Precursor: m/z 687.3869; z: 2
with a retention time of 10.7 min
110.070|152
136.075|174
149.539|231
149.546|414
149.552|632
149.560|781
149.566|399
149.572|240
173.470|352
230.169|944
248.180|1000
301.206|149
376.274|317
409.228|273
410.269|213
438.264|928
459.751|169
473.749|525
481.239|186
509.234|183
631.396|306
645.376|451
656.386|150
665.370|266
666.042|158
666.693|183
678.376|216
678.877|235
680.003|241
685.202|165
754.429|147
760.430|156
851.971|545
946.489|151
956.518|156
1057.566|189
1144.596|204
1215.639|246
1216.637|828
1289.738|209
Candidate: (tmt)-STTTTNYK(tmt) (90%)
Modifications: a TMT 6/10/11-plex tag on the N-terminus and a TMT 6/10/11-plex tag on K8; Elemental formula: C54[13C]8H102N12[15N]2O20; Matched intensity: 18%; Protein match: Mitochondrial genome maintenance protein MGM101 (CTHT_0044670, G0S960)
Peak labels: 230.169 -> intact tag | 376.274 -> y1 | 678.877 -> prec-NH3(2+) | 678.376 -> prec-H2O(2+) | 1057.566 -> y7 | 136.075 -> immonium Y | 956.518 -> y6 | 754.429 -> y4

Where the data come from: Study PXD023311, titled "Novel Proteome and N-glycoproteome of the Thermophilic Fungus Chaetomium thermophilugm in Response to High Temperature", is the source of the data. The sample analysed here came from Thermochaetoides thermophila. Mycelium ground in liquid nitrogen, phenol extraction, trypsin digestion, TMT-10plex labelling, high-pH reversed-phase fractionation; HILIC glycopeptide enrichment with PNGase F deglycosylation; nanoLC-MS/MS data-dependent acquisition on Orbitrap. The digesting enzyme was trypsin. The instrument in this experiment was Q Exactive Plus; ions were fragmented by HCD.